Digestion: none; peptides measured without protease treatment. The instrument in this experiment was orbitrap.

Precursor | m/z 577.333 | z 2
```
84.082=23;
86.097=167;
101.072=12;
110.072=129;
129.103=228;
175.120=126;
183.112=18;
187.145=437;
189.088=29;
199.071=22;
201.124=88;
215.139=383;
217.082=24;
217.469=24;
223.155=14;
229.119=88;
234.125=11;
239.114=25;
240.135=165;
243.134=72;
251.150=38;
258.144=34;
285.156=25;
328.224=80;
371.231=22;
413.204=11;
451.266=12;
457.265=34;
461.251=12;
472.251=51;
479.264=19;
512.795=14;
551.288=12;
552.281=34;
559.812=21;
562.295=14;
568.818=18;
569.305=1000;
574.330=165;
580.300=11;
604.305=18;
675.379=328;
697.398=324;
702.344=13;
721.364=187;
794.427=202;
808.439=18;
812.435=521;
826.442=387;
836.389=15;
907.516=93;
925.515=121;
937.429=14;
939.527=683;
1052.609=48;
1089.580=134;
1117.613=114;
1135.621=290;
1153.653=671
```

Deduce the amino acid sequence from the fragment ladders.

The 2+ precursor at m/z 577.333 corresponds to a neutral mass of 1152.651 Da.

Reading the y ions from the C-terminus, with water plus a proton (19.018) as the start:
y1 175.120: +156.102 = R
y? 472.251: +297.131 = a stretch of undetermined residues
y? 569.305: +97.054 = P
y? 697.398: +128.093 = K
y? 826.442: +129.044 = E
y? 939.527: +113.085 = L/I
y? 1052.609: +113.082 = L/I
Gap between the last y ion and the whole peptide (MH+): 101.05 = T

b ladder (N-terminus first), start = proton (1.007):
b2 215.139: +214.132 = a gap, perhaps L/I + T
b3 328.224: +113.085 = L/I
b4 457.265: +129.041 = E

Combined: TLLEKP[gap 297.131]R. These steps give only the mass of each gap. I and L are not distinguished.

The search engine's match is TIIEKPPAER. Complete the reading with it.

Gap 297.131 -> PAE (297.132)
Whole peptide: calculated 1152.650 Da, measured 1152.651.

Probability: 0.99
Assignments: 569.305 = y5; 939.527 = y8; 1153.653 = p; 187.145 = a2; 826.442 = y7; 215.139 = b2; 697.398 = y6; 86.097 = imm. L/I; 240.135 = EK-H2O internal; 175.120 = y1; 328.224 = b3; 243.134 = IE internal; 472.251 = y4; 1052.609 = y9; 258.144 = EK internal; 552.281 = y5-NH3; 457.265 = b4; 285.156 = y5^2+; 84.082 = imm. K-NH3; 371.231 = IEK internal; 808.439 = y7-H2O; 568.818 = p-NH3^2+; 551.288 = y5-H2O